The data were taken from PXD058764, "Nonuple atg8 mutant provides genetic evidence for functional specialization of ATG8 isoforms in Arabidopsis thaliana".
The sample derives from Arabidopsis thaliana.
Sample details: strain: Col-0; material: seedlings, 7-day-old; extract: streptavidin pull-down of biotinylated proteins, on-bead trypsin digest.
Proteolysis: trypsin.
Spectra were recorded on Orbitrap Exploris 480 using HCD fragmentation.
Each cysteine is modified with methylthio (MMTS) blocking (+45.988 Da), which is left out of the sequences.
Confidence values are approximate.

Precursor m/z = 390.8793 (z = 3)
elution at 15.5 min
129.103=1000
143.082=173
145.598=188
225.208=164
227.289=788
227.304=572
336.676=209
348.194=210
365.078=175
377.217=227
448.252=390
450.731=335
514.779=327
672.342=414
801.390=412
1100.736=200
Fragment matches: 672.342 -> y6 | 801.390 -> y7 | 448.252 -> y4 | 450.731 -> y8++ | 514.779 -> y9++ | 377.217 -> y3 | 336.676 -> y6++ | 143.082 -> b2
Match: AAKVESHATTR, 99%
Mods: none; Molecular formula: C48H83N17O17; Bonds covered: 6 of 10; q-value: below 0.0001; Precursor neutral mass: 1169.616 Da; Order taken from the database: S6-H7, T9-R11